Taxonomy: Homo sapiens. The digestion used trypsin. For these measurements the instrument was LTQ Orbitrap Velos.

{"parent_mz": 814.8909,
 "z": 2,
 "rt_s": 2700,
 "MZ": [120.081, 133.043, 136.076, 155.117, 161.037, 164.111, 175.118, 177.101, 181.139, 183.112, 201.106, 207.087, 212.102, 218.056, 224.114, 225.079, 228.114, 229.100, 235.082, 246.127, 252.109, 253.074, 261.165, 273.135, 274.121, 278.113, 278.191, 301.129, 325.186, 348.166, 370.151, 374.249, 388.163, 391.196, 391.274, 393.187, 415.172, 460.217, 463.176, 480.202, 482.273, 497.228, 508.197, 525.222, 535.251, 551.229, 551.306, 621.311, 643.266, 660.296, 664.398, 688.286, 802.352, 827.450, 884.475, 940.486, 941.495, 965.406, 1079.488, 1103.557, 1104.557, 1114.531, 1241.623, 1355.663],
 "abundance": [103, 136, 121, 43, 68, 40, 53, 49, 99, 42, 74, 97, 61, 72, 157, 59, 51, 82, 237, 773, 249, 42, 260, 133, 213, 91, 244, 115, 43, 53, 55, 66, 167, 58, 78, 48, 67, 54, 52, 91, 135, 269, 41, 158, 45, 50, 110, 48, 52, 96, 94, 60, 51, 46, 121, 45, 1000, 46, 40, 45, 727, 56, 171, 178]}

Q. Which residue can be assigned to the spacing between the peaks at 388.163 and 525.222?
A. Gap of 137.059 observed, consistent with residue mass 137.059 for histidine (H).

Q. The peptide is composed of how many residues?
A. 13 residues.

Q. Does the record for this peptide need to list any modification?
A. Yes, the following: carbamidomethylation on C1, carbamidomethylation on C10 and a heavy SILAC label on R13.

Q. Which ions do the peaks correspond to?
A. 133.043 -> a1, 136.076 -> immonium Y, 164.111 -> y1-17, 181.139 -> y1, 224.114 -> internal NH-28, 246.127 -> a2, 252.109 -> internal NH, 261.165 -> y2-17, 273.135 -> internal HY-28, 274.121 -> b2, 278.113 -> internal YGG, 278.191 -> y2, 301.129 -> internal HY, 370.151 -> b3-18, 374.249 -> y3-17, 388.163 -> b3, 391.196 -> internal GGYL, 391.274 -> y3, 415.172 -> internal NHY, 497.228 -> a4, 508.197 -> b4-17, 525.222 -> b4, 551.306 -> y4, 621.311 -> y10^2, 688.286 -> b5, 827.450 -> y6, 884.475 -> y7, 941.495 -> y8, 1104.557 -> y9, 1241.623 -> y10, 1355.663 -> y11

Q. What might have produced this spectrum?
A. C(cam)INHYGGYLC(cam)LPR(+6) (confident)

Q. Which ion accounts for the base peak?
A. Ion y8 is the peak at m/z 941.495: the last 8 residues (GGYLCLPR), charge 1+.